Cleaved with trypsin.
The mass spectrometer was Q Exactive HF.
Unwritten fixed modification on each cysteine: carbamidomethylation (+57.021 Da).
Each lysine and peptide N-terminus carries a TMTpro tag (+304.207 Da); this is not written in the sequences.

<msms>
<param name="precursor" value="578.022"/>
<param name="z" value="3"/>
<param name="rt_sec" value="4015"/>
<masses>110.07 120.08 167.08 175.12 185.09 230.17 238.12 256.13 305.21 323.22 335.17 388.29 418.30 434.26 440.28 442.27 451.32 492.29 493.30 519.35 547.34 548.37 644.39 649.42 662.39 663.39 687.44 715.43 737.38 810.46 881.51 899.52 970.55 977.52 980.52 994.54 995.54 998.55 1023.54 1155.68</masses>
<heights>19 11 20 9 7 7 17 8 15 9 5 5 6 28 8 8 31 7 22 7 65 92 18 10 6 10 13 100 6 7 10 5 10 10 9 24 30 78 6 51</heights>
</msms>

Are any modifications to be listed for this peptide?
No modification to report.

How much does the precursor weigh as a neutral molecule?
The value is 1731.044 Da, the product of (m/z − 1.00728) and 3.

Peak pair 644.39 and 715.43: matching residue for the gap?
For a gap of 71.04, the match is alanine (A), with residue mass 71.04.

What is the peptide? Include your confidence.
EIPAPSALTPK
Match confidence: 99%
Other possibilities: none found

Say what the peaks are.
167.08 → internal PS-18
185.09 → internal PS
238.12 → internal APS-18
256.13 → internal APS
305.21 → whole tag
434.26 → b1
451.32 → y1
519.35 → a2
547.34 → b2
548.37 → y2
644.39 → b3
649.42 → y3
687.44 → a4
715.43 → b4
881.51 → b6-18
899.52 → b6
970.55 → b7

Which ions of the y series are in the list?
y1, y2 and y3.